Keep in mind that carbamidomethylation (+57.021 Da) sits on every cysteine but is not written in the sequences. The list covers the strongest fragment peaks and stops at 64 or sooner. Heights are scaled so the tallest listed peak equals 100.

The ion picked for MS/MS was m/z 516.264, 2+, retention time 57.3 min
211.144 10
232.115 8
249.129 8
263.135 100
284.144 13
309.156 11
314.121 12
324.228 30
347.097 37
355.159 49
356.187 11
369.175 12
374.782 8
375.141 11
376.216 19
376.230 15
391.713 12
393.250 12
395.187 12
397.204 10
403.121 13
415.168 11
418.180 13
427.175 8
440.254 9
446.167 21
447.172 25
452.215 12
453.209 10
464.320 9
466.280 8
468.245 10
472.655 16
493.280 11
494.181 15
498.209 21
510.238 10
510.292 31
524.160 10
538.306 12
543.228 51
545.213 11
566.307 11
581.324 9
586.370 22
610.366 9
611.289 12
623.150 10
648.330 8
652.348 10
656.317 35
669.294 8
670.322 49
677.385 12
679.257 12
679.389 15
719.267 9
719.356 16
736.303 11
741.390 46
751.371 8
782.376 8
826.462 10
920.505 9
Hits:
* ADCVPILPF (strong, 95%)
Chemical formula: C48H74N10O13S
Theoretical neutral mass: 1030.5158 Da
Matched intensity: 30%
Cleavages seen: 5 of 8
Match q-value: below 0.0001
Protein: Acyl-CoA dehydrogenase (CCNA_01368, A0A0H3C7R5)
Position in protein: 84-92
Peptide ends: one end was not made by the enzyme
Labelled peaks: 263.135 [y2] | 324.228 [int. PIL] | 347.097 [b3] | 376.216 [y3] | 446.167 [b4] | 543.228 [b5] | 586.370 [y5] | 656.317 [b6] | 751.371 [b7-H2O]

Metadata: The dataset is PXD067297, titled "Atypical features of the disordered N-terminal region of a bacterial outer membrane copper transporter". The material is from Caulobacter vibrioides NA1000. Recorded for this sample: strain: NA1000; medium: PYE. Digestion: trypsin. MS instrument: timsTOF Pro.